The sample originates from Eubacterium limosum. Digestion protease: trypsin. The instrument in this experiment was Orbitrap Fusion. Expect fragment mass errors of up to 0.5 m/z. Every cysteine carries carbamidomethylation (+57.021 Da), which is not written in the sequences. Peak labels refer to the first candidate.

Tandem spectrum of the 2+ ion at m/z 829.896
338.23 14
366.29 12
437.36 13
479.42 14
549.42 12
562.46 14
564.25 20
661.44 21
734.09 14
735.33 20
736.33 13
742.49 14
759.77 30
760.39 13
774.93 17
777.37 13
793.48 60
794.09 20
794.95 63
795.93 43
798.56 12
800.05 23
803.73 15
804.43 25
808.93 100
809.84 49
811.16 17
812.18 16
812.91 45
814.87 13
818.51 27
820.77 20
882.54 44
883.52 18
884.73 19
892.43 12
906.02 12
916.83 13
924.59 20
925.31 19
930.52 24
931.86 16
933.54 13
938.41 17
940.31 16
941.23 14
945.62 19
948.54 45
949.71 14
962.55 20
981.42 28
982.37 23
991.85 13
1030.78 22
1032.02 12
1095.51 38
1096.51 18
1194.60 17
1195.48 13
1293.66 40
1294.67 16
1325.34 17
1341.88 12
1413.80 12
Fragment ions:
- y6, 735.33
- y7, 882.54
- y9, 1095.51
- y10, 1194.60
- y11, 1341.88
- b5, 564.25
- b7, 777.37
- b8, 924.59
- b6-NH3, 661.44
- b7-NH3, 760.39
- a4, 437.36
- y8 or b9, 981.42
- precursor-H2O²⁺, 820.77
- y6 iso1, 736.33
- y7 iso1, 883.52
- y10 iso1, 1195.48
ID: VFAFVNVFGDWDDK, probability 99%
Modified residues: none
Molecular formula: C80H107N17O22
Monoisotopic mass: 1657.7777 Da
Precursor neutral mass: 1657.777 Da